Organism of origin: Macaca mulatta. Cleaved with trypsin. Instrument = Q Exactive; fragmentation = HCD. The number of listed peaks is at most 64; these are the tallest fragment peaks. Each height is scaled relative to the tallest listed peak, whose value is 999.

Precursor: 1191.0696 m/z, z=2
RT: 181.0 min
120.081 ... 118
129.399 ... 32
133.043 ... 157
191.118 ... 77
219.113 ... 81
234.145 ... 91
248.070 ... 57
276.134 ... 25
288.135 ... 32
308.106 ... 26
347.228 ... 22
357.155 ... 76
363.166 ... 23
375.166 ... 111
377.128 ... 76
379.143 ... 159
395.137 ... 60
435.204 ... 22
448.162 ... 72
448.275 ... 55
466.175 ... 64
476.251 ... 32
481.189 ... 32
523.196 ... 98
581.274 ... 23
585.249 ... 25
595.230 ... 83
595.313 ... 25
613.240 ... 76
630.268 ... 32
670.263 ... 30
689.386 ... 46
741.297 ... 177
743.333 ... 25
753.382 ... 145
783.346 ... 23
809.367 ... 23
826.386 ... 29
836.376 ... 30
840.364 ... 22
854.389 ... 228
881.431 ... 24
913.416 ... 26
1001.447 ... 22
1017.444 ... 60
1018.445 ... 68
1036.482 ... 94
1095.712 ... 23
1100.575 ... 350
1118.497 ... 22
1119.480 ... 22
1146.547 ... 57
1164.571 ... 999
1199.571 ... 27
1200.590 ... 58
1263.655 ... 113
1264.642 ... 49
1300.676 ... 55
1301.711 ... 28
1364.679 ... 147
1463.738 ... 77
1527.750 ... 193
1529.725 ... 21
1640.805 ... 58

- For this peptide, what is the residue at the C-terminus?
  K = lysine.

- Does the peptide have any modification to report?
  Yes. Present: carbamidomethylation on C3 and oxidation on M16.

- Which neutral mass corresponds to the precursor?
  The calculation (m/z − 1.00728) × 2 returns 2380.125 Da.

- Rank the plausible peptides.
  AFC[+57.0215]SFQIYTVPWQGTM[+15.9949]TLSK [99%]

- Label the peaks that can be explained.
  120.081 -> immonium F; 133.043 -> immonium C(cam); 191.118 -> a2; 219.113 -> b2; 234.145 -> y2; 248.070 -> int C[+57.0215]S; 276.134 -> int FQ; 308.106 -> int FC[+57.0215]; 347.228 -> y3; 363.166 -> int SFQ; 377.128 -> int FC[+57.0215]S-H2O; 379.143 -> b3; 395.137 -> int FC[+57.0215]S; 448.162 -> b4-H2O; 448.275 -> y4; 466.175 -> b4; 476.251 -> int SFQI; 523.196 -> int C[+57.0215]SFQ; 585.249 -> a5; 595.230 -> b5-H2O; 595.313 -> y5; 613.240 -> b5; 689.386 -> y7-CH4SO; 741.297 -> b6; 753.382 -> y7; 826.386 -> a7; 836.376 -> b7-H2O; 854.389 -> b7; 881.431 -> y8; 1017.444 -> b8; 1018.445 -> b8 M+1; 1100.575 -> y10-CH4SO; 1118.497 -> b9; 1146.547 -> y10-H2O; 1164.571 -> y10; 1199.571 -> b10-H2O; 1263.655 -> y11; 1364.679 -> y12; 1527.750 -> y13

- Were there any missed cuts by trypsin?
  No site was missed.

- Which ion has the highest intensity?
  The ion y10 accounts for m/z 1164.571: the last 10 residues (PWQGTMTLSK), charge 1+.

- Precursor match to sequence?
  The calculated m/z comes out at 1191.0689, for an error of +0.6 ppm.

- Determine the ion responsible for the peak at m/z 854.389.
  The identity of the m/z 854.389 peak is b7: the first 7 residues (AFCSFQI), charge 1+.